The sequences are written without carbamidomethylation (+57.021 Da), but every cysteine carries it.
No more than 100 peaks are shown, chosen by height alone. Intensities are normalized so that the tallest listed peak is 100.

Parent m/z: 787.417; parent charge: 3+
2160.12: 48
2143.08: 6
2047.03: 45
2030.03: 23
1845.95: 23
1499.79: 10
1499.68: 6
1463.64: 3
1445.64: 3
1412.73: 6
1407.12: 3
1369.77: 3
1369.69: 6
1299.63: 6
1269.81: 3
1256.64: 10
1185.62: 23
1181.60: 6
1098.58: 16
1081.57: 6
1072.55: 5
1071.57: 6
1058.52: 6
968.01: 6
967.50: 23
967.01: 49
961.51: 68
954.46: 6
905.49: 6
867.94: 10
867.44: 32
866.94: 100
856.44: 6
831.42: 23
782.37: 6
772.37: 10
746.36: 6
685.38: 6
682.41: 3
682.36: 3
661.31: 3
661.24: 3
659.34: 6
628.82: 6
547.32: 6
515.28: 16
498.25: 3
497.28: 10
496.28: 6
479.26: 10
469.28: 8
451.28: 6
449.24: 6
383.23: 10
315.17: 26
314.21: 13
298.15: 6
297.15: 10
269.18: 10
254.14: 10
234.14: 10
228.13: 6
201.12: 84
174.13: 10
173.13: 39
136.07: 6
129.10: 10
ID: SLLNSIAEYLASHPTTLDSISK - high
Chemical formula: C104H170N26O36 | Explained intensity: 70% | Cleavages seen: 11 of 21 | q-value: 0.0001 | Order taken from the database: S1-L2, E8-Y9, P14-K22
Ion assignments:
y16²⁺ 866.94
b2 201.12
y9 961.51
y18²⁺ 967.01
y20 2160.12
y19 2047.03
a2 173.13
y16²⁺ isotope 867.44
y15²⁺ 831.42
y11 1185.62
y17 1845.95
y19-NH3 2030.03
b5 515.28
y10 1098.58
b3 314.21
y1-H2O 129.10
a2 isotope 174.13
b5-H2O 497.28
y16²⁺ 2nd isotope 867.94
y12 1256.64
y12²⁺ 628.82
y13²⁺ 685.38
y20-H2O²⁺ 1071.57
y10-NH3 1081.57
y20-NH3 2143.08
b5-NH3 498.25

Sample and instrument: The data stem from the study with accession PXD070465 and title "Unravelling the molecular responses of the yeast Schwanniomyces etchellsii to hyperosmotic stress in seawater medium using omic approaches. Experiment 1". Conditions of this sample: organism: Schwanniomyces etchellsii; strain: CECT 11406; material: yeast cells. The protease used was trypsin. Spectra from TripleTOF 6600+.